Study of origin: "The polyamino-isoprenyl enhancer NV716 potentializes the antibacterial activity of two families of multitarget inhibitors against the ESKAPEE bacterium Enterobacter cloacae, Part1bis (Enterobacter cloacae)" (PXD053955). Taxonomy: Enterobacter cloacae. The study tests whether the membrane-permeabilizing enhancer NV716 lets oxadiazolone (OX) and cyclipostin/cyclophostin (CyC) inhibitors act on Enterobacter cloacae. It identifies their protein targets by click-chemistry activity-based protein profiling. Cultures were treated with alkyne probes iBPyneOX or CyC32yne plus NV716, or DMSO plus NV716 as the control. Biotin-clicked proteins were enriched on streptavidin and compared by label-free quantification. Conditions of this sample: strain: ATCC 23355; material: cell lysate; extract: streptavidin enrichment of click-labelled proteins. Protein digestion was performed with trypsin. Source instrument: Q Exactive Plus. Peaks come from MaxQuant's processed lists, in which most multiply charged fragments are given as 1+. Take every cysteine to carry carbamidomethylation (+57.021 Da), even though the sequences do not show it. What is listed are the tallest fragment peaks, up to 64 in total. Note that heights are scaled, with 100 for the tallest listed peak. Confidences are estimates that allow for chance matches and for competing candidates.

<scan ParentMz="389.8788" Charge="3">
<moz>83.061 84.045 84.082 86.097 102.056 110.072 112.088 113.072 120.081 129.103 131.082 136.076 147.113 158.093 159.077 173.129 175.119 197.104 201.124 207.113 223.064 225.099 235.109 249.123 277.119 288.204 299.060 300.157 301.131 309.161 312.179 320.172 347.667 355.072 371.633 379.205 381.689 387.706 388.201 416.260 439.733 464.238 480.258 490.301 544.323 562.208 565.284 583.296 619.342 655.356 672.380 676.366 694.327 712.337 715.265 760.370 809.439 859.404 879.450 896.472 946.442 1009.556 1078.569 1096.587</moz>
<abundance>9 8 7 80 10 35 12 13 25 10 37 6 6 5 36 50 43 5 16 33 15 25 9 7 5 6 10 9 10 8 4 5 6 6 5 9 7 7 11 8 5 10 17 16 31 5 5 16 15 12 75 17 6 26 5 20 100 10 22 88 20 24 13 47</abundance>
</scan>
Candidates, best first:
* ASLSHQQQLR: 99%
Mods: none
Molecular formula: C48H82N18O16
Mass error: -0.9 ppm
Explained intensity: 64%
Bond coverage: 9 of 9
Precursor neutral mass: 1166.615 Da
Fragment matches:
  809.44 y6
  896.47 y7
  86.10 imm(L/I)
  672.38 y5
  173.13 internal-SL-CO
  1096.59 y9
  175.12 y1
  131.08 a2
  159.08 b2
  110.07 imm(H)
  544.32 y4
  225.10 internal-SH
  1009.56 y8
  879.45 y7-NH3
  201.12 internal-SL
  1078.57 y9-H2O
  655.36 y5-NH3
  112.09 imm(R-NH3)
  84.05 imm(Q-NH3)
  416.26 y3
  288.20 y2
  197.10 internal-SH-CO
  439.73 y7-H2O++
  158.09 y1-NH3